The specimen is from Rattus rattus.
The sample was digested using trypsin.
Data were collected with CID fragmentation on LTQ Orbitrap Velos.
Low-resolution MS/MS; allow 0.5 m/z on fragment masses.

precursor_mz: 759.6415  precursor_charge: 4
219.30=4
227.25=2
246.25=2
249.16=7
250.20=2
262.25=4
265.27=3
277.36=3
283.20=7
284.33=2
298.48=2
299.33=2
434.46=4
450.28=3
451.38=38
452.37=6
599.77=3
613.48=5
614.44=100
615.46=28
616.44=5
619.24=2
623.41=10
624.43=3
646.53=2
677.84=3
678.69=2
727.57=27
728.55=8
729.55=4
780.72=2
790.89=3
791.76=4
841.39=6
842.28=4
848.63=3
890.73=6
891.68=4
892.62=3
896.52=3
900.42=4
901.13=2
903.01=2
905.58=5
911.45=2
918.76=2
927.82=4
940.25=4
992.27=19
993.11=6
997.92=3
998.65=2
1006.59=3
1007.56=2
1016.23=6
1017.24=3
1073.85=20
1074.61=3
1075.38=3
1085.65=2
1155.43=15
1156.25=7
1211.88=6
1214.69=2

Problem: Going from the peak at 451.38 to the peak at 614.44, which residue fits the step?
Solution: The residue matching the gap of 163.06 is tyrosine (Y), residue mass 163.06.

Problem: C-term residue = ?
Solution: K, that is, lysine.

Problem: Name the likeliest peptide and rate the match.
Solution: {"[iTRAQ8plex]-FVDNISSREDIDSAEYYLYK[iTRAQ8plex]": "99%"}

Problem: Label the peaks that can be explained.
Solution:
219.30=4 none
227.25=2 none
246.25=2 none
249.16=7 none
250.20=2 none
262.25=4 none
265.27=3 none
277.36=3 none
283.20=7 none
284.33=2 none
298.48=2 none
299.33=2 none
434.46=4 y1-NH3
450.28=3 none
451.38=38 y1
452.37=6 none
599.77=3 none
613.48=5 none
614.44=100 y2
615.46=28 y2 13C
616.44=5 none
619.24=2 none
623.41=10 none
624.43=3 none
646.53=2 none
677.84=3 none
678.69=2 none
727.57=27 y3
728.55=8 y3 13C
729.55=4 none
780.72=2 none
790.89=3 none
791.76=4 none
841.39=6 none
842.28=4 none
848.63=3 b12++
890.73=6 y4
891.68=4 y4 13C
892.62=3 none
896.52=3 none
900.42=4 none
901.13=2 none
903.01=2 none
905.58=5 none
911.45=2 none
918.76=2 none
927.82=4 none
940.25=4 none
992.27=19 b15++
993.11=6 none
997.92=3 none
998.65=2 none
1006.59=3 none
1007.56=2 none
1016.23=6 none
1017.24=3 none
1073.85=20 b16++
1074.61=3 none
1075.38=3 none
1085.65=2 none
1155.43=15 b17++
1156.25=7 none
1211.88=6 b18++
1214.69=2 none